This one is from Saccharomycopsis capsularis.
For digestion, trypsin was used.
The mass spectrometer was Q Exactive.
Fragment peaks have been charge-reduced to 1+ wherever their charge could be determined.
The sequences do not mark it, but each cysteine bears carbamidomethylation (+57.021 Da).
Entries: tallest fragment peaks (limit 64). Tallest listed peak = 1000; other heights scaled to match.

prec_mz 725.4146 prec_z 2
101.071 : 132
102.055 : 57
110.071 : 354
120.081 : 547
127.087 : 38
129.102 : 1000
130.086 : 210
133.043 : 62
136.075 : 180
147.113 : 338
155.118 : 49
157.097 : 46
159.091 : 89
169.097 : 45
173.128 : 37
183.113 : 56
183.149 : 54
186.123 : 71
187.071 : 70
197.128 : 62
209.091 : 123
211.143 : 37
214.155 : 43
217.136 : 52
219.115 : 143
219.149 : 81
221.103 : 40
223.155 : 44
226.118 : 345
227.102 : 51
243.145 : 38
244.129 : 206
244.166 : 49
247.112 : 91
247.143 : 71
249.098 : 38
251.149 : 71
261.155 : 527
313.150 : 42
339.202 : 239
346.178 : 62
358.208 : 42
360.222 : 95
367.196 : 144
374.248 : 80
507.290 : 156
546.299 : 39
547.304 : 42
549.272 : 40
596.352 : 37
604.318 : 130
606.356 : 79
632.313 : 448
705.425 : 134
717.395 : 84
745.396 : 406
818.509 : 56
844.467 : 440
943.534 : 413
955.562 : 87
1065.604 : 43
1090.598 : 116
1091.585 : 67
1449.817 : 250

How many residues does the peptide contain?
Residues: 13.

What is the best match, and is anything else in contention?
1) [Gln->pyro-Glu]-QVGVQHLVVFVNK (firm)

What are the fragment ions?
101.07 is immonium Q, 110.07 is immonium H, 120.08 is immonium F, 129.10 is y1-18, 130.09 is y1-17, 147.11 is y1, 157.10 is int. VG, 183.11 is a2, 219.15 is int. VF-28, 223.16 is int. HL-28, 243.15 is y2-18, 244.13 is y2-17, 247.14 is int. VF, 251.15 is int. HL, 261.16 is y2, 339.20 is a4, 360.22 is y3, 367.20 is b4, 507.29 is y4, 604.32 is a6, 606.36 is y5, 632.31 is b6, 705.43 is y6, 745.40 is b7, 818.51 is y7, 844.47 is b8, 943.53 is b9, 955.56 is y8, 1090.60 is b10, 1449.82 is precursor

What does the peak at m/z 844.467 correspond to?
The peak at m/z 844.467 comes from b8, that is, the first 8 residues (QVGVQHLV), charge 1+.